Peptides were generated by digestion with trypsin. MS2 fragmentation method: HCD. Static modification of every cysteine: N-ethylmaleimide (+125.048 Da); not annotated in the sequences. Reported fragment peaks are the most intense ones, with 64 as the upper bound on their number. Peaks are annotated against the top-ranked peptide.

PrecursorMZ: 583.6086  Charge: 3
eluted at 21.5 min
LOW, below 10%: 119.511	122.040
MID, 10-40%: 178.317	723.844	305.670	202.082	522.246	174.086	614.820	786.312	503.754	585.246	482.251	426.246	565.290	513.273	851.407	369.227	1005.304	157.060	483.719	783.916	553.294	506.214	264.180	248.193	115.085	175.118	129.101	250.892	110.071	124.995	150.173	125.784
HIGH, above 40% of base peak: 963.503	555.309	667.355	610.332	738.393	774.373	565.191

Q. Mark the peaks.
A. 175.118 -> y1+, 369.227 -> y3+, 426.246 -> y4+, 513.273 -> y5+, 610.332 -> y6+, 305.670 -> y6++, 667.355 -> y7+, 738.393 -> y8+, 963.503 -> y10+, 482.251 -> y10++, 614.820 -> y12++, 723.844 -> y14++, 774.373 -> y15++, 202.082 -> b2+, 786.312 -> b7+, 506.214 -> b9++, 174.086 -> a2+, 110.071 -> immonium H

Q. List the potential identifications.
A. NSTSMHQPQAGPSGPPR
Chance of being right: 0.99